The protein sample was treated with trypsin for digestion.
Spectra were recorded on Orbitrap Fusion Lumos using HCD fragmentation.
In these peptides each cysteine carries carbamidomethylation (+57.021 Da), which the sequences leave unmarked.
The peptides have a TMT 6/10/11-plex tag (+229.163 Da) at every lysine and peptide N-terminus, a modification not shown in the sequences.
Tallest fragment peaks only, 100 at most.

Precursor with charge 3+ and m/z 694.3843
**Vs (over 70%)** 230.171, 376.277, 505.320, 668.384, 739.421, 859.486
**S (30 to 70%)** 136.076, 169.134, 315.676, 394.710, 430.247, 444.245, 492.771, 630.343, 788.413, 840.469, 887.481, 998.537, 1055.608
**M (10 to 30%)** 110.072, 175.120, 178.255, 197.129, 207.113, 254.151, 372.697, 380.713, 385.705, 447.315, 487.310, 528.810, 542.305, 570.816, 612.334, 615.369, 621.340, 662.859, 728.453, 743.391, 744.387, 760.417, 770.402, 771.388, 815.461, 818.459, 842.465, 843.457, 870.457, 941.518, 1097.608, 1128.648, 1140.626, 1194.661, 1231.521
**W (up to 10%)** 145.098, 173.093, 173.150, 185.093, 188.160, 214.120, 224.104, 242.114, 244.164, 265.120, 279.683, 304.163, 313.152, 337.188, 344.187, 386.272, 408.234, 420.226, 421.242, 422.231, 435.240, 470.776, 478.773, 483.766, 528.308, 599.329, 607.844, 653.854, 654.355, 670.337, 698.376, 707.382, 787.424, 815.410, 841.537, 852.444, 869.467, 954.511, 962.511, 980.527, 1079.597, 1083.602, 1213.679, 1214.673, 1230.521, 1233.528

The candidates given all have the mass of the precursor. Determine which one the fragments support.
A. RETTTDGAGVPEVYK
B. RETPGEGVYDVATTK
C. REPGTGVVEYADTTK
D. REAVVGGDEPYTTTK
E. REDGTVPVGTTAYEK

E
Tally of matched b and y ions: 3 for A, 2 for B, 2 for C, 2 for D and 24 for E.

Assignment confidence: 99%
Interpreted peaks: 136.076 -> imm(Y); 145.098 -> int TA-CO; 169.134 -> int VP-CO; 173.093 -> int TA; 197.129 -> int VP; 230.171 -> cleaved tag; 254.151 -> int PVG; 315.676 -> b3++; 344.187 -> b4++; 376.277 -> y1; 385.705 -> b5-H2O++; 386.272 -> b1; 394.710 -> b5++; 435.240 -> b6-H2O++; 444.245 -> b6++; 483.766 -> b7-H2O++; 487.310 -> y2-H2O; 492.771 -> b7++; 505.320 -> y2; 542.305 -> b8++; 570.816 -> b9++; 612.334 -> b3-H2O; 621.340 -> b10++; 630.343 -> b3; 662.859 -> b11-H2O++; 668.384 -> y3; 670.337 -> b4-NH3; 698.376 -> b12-H2O++; 707.382 -> b12++; 739.421 -> y4; 760.417 -> a5; 770.402 -> b5-H2O; 771.388 -> b5-NH3; 788.413 -> b5; 840.469 -> y5; 859.486 -> a6; 869.467 -> b6-H2O; 870.457 -> b6-NH3; 887.481 -> b6; 941.518 -> y6; 980.527 -> y7-H2O; 998.537 -> y7; 1055.608 -> a8; 1079.597 -> y8-H2O; 1083.602 -> b8; 1097.608 -> y8; 1140.626 -> b9; 1194.661 -> y9